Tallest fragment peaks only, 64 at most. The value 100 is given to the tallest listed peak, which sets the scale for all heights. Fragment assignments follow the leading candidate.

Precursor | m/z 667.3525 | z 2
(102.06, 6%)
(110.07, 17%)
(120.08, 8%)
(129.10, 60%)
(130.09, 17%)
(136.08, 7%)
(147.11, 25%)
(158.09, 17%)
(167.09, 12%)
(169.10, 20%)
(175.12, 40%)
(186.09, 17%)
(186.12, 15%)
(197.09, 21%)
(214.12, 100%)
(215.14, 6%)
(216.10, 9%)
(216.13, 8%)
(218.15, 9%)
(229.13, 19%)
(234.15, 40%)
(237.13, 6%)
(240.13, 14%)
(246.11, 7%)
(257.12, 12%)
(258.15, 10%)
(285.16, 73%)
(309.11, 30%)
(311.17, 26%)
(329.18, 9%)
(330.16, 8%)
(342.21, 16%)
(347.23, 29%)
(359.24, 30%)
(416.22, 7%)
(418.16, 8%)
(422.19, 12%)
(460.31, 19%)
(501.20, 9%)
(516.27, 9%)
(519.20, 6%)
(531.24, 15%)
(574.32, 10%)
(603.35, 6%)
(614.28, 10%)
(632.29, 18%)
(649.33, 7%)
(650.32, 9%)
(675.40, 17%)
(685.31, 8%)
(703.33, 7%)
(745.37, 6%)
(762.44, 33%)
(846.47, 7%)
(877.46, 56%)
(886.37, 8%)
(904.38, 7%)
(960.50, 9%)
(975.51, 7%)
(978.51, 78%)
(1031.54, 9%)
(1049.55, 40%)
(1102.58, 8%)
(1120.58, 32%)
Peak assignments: no assignments
Putative peptide: no reliable match
Observed mass: 1332.690 Da

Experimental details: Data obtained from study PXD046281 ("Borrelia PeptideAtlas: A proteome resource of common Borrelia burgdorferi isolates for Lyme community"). The material is from Borreliella burgdorferi. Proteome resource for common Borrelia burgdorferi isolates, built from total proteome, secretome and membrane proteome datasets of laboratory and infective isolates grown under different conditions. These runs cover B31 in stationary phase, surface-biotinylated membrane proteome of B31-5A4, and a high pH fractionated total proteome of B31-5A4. The sample: run type: fraction series; strain: B31-5A4; extract: total proteome, high pH reversed-phase fractionation; fraction: fraction 12.